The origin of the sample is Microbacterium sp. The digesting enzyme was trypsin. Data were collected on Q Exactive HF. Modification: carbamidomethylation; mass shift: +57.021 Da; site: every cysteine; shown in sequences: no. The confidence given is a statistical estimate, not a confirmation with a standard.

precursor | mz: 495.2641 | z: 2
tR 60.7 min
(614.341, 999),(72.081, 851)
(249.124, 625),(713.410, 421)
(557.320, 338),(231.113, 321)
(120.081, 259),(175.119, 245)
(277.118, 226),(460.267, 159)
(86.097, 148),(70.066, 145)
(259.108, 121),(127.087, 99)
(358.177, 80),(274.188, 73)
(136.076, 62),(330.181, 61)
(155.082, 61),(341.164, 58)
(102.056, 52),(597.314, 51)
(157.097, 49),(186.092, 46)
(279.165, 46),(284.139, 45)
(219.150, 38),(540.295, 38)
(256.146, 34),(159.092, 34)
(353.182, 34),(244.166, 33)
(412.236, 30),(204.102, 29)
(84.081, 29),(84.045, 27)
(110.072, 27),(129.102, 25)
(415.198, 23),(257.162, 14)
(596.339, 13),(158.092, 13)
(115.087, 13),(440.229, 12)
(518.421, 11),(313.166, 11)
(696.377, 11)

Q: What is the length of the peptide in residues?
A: 8 residues.

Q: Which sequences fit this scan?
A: EFVGPWVR (prob. 0.99)

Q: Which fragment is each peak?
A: 70.066 Imm-P, 72.081 Imm-V, 84.045 Imm-E-18, 102.056 a1, 120.081 Imm-F, 127.087 internal-GP-28, 129.102 internal-VG-28, 155.082 internal-GP, 157.097 internal-VG, 158.092 y1-17, 159.092 Imm-W, 175.119 y1, 249.124 a2, 256.146 internal-PW-28, 257.162 y2-17, 259.108 b2-18, 274.188 y2, 277.118 b2, 279.165 y4^2, 284.139 internal-PW, 341.164 internal-GPW, 358.177 b3-18, 415.198 b4-18, 440.229 internal-VGPW, 460.267 y3, 540.295 y4-17, 557.320 y4, 597.314 y5-17, 614.341 y5, 696.377 y6-17, 713.410 y6

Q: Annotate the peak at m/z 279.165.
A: For m/z 279.165, the assignment is y4^2: the last 4 residues (PWVR), charge 2+.

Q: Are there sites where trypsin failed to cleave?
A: Count: 0.

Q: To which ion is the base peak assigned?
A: It is y5 at m/z 614.341: the last 5 residues (GPWVR), charge 1+.